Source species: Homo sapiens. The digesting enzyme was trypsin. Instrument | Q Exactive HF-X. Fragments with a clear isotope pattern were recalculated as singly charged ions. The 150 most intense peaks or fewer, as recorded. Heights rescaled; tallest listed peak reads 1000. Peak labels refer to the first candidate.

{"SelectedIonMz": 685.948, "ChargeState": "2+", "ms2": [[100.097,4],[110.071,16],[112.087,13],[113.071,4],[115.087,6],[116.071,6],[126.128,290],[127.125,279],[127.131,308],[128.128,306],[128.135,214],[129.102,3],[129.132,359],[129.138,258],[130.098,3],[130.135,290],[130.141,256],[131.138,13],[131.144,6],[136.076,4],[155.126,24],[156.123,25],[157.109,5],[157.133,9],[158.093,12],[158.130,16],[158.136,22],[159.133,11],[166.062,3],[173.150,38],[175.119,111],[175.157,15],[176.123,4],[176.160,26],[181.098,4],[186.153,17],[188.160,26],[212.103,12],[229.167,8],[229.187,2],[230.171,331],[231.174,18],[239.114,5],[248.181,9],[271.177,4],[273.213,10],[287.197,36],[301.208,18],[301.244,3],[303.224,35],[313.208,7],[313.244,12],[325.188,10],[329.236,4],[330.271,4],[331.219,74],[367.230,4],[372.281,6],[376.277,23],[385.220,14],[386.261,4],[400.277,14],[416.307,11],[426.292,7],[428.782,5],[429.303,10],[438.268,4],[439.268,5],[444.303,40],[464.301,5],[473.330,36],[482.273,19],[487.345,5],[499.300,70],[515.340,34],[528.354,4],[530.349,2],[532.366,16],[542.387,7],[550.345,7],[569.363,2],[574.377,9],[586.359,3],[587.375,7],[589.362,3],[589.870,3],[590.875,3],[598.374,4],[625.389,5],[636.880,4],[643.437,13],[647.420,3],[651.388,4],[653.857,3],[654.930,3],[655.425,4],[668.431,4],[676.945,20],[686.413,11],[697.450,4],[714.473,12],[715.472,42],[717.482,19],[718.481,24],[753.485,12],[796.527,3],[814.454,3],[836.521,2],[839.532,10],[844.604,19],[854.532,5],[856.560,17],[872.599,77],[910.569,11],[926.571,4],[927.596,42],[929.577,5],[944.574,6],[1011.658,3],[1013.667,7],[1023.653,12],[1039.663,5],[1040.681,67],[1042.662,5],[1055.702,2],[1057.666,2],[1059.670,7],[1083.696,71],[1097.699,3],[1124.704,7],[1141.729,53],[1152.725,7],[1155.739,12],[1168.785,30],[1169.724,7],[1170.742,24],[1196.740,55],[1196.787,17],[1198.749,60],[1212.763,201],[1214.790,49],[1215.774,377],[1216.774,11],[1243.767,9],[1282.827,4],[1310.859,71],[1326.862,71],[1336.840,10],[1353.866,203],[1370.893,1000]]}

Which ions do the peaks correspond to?
y1+ = 175.119; y4+ = 499.300; y5+ = 856.560; y5++ = 428.782; y6+ = 927.596; y6++ = 464.301; y7+ = 1040.681; b1+ = 331.219; b2+ = 444.303; b3+ = 515.340; b4+ = 872.599; b6+ = 1083.696; b7+ = 1196.787; y1-H2O+ = 157.109; y1-NH3+ = 158.093; y2-NH3+ = 271.177; y3-NH3+ = 385.220; y4-NH3+ = 482.273; y5-NH3+ = 839.532; y6-NH3+ = 910.569; y7-NH3+ = 1023.653; b2-H2O+ = 426.292; a1+ = 303.224; a2+ = 416.307; a3+ = 487.345; a4+ = 844.604; a6+ = 1055.702; a7+ = 1168.785; precursor-H2O++ = 676.945; precursor+ = 1370.893; imm R-NH3 = 112.087; whole tag = 230.171; reporter = 126.128; reporter = 127.125; reporter = 127.131; reporter = 128.128; reporter = 128.135; reporter = 129.132; reporter = 129.138; reporter = 130.135; reporter = 130.141; reporter = 131.138; reporter = 131.144; y1+ isotope = 176.123; whole tag isotope = 231.174

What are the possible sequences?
{"(tmt)-TLAK(tmt)PNIR": "very strong"}